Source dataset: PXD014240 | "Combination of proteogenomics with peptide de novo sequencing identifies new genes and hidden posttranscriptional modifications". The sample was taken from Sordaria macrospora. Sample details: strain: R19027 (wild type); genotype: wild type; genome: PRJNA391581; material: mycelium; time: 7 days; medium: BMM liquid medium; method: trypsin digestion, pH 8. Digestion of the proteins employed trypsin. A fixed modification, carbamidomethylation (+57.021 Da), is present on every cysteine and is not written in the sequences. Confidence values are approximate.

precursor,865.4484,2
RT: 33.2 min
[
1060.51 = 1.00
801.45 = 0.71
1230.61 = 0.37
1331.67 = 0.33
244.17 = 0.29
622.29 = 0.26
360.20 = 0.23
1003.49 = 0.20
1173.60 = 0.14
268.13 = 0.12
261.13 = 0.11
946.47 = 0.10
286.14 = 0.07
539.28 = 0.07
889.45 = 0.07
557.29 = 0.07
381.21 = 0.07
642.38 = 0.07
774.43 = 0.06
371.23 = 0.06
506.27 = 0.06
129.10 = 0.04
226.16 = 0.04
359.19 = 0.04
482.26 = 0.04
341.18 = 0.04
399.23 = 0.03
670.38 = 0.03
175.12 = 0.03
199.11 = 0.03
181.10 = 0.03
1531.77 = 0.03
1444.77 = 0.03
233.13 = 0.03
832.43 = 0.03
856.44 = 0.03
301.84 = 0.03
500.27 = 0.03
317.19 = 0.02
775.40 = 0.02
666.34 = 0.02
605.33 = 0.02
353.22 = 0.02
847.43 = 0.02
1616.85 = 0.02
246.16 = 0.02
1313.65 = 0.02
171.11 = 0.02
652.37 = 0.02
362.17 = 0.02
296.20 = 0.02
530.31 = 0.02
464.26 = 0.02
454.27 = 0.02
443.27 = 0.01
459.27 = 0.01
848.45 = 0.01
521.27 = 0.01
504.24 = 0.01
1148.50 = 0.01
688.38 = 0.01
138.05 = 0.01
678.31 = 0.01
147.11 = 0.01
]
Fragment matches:
m/z 175.12: y1 +R
m/z 246.16: y2 +A
m/z 317.19: y3 +A
m/z 459.27: y5 +AA
m/z 530.31: y6 +A
m/z 688.38: y8 +SA
m/z 775.40: y9 +S
m/z 832.43: y10 +G
m/z 889.45: y11 +G
m/z 946.47: y12 +G
m/z 1003.49: y13 +G
m/z 1060.51: y14 +G
m/z 1173.60: y15 +I
m/z 1230.61: y16 +G
m/z 1331.67: y17 +T
m/z 666.34: y17++
m/z 1444.77: y18 +I
m/z 1531.77: y19 +S
m/z 199.11: b2 +PT
m/z 286.14: b3 +S
m/z 399.23: b4 +I
m/z 500.27: b5 +T
m/z 557.29: b6 +G
m/z 670.38: b7 +I
m/z 1313.65: y17-H2O
m/z 181.10: b2-H2O
m/z 268.13: b3-H2O
m/z 381.21: b4-H2O
m/z 482.26: b5-H2O
m/z 539.28: b6-H2O
m/z 652.37: b7-H2O
m/z 171.11: a2
m/z 371.23: a4
m/z 642.38: a7
m/z 856.44: p-H2O++
m/z 359.19: internal SITG
Peptide matches: {"PTSITGIGGGGGSSAAAAAAR": "high, 99%"}
Modified residues: none
Species: Sordaria macrospora
Order not shown by the fragments: P1-T2, S14-A15